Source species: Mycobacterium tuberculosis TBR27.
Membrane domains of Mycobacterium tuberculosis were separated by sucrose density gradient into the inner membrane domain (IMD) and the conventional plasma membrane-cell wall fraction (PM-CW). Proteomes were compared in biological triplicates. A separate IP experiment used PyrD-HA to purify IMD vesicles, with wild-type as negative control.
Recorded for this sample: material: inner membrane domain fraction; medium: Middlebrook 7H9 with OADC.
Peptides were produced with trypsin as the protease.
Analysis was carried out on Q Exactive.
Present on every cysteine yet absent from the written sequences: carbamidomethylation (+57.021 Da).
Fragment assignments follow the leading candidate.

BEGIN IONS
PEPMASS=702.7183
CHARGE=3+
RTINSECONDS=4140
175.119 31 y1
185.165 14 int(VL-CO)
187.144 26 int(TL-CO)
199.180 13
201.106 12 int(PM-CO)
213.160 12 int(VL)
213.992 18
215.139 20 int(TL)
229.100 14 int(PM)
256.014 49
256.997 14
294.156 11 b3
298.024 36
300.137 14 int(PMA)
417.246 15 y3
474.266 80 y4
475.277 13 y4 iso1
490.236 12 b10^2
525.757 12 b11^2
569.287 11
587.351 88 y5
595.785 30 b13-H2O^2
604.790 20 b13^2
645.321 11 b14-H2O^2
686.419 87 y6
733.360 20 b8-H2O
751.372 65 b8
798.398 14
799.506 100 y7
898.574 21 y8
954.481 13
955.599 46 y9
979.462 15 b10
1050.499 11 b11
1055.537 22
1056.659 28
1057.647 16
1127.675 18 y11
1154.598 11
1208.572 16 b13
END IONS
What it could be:
1) VGHAGTLDPMATGVLVIGIER, very strong, 99%
Modified residues: none | Formula: C92H156N26O28S | Mass error: +1.3 ppm | Share of listed intensity explained: 77% | Bonds covered: 12 of 20 | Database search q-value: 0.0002 | Protein's organism: Mycobacterium tuberculosis | Stretches of unproven order: V1-H3, A4-D8, P9-M10, I19-E20